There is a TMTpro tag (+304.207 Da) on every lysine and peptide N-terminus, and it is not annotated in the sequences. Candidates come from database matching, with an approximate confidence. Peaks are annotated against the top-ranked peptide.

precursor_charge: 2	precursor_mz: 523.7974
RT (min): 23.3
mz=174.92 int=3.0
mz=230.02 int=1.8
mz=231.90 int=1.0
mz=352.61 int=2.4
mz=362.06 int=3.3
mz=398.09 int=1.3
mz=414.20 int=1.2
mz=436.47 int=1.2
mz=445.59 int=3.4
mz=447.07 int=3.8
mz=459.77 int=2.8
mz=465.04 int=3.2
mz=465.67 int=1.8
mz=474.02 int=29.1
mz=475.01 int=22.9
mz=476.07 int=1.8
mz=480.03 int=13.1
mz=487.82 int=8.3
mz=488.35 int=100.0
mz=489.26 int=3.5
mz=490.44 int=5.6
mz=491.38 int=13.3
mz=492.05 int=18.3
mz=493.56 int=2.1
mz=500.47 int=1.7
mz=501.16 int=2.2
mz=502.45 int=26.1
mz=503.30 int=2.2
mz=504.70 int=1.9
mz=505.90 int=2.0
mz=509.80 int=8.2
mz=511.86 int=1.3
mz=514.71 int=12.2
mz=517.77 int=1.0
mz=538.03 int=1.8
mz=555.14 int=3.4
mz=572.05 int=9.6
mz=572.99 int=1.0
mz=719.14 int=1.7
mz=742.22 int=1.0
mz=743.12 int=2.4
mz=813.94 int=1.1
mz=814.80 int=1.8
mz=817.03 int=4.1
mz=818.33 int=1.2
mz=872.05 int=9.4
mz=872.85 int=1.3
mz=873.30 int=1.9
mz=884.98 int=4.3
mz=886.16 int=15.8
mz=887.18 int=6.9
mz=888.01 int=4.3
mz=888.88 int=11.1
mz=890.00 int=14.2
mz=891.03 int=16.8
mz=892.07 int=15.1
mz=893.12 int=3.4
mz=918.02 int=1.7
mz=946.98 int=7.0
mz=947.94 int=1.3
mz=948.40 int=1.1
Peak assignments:
| m/z | ion |
|---|---|
| 174.92 | y1 |
| 362.06 | b1 |
| 743.12 | b5 |
| 872.05 | b6 |
| 447.07 | a2 |
| 475.01 | y4 or b2 |
| 572.05 | y5 or b3 |
| 514.71 | precursor-H2O^2+ |
| 872.85 | b6 M+1 |
Possible identities: {"GIPGNER": 0.90}
Elemental formula: C38[13C]7H76N12[15N]2O14
Calculated mass: 1045.5841 Da
Mass error: -3.7 ppm
Share of listed intensity explained: 15%
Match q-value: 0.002
Observed mass: 1045.580 Da

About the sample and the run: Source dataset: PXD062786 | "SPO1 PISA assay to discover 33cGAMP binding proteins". Biological source: Bacillus phage SPO1. Sample details: material: phage-infected cell lysate; extract: soluble protein after heat treatment (PISA); multiplexed conditions: buffer control, 3′3′-cGAMP 200 µM, 3′3′-cGG 200 µM; heat gradient 48–58 °C. Proteolysis was carried out with trypsin. Acquisition: CID on Orbitrap Eclipse. Expect fragment mass errors of up to 0.5 m/z.